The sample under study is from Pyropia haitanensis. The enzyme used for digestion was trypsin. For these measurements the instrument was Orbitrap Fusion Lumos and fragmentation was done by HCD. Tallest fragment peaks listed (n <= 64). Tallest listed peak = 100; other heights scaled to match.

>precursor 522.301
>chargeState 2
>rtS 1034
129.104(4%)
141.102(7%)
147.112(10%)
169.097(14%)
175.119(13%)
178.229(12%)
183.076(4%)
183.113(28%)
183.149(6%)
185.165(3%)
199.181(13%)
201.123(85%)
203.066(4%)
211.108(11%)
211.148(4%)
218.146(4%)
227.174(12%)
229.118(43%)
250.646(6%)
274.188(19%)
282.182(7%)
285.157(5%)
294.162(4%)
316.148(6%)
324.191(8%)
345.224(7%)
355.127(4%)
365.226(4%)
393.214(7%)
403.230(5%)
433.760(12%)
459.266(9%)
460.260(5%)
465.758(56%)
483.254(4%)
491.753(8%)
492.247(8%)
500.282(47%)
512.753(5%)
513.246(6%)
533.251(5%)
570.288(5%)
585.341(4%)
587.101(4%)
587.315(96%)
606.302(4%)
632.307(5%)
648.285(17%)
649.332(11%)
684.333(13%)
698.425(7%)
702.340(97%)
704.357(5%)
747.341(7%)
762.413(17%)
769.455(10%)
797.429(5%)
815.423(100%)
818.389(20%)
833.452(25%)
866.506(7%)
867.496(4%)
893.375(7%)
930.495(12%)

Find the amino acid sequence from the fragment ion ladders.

At charge 2+, a precursor m/z of 522.301 gives a neutral mass of 1042.587 Da.

y series read C-terminus first; origin at water plus a proton (19.018):
y1 147.112: +128.094 = K
y3 393.214: +246.102 = a gap that may be M(+15.99) + V (this step gives no order)
y5 649.332: +256.118 = a mass that would fit Q + Q
y6 762.413: +113.081 = L/I
y7 833.452: +71.039 = A
y8 930.495: +97.043 = P
Going from the last y ion to the whole peptide (MH+): 113.10 = L/I

In the b series, reading runs from the N-terminus and begins at a proton (1.007):
b2 211.148: +210.141 = a gap that may be L/I + P (this step gives no order)
b3 282.182: +71.034 = A

The steps fix LPAL[256.118 Da][246.102 Da]K, where a mass stands for residues that they leave open. Each L may be isoleucine.

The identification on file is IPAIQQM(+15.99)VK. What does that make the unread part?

The gap of 256.118 is QQ, calculated 256.117.
The gap of 246.102 is M(+15.99)V, calculated 246.104.
Calculated mass 1042.585 Da; observed 1042.587 Da.

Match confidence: secure
Interpreted peaks: 147.112 -> y1, 183.149 -> a2, 211.148 -> b2, 282.182 -> b3, 393.214 -> y3, 433.760 -> y8-CH4SO^2, 465.758 -> y8^2, 632.307 -> y5-NH3, 649.332 -> y5, 762.413 -> y6, 769.455 -> y7-CH4SO, 833.452 -> y7, 866.506 -> y8-CH4SO, 930.495 -> y8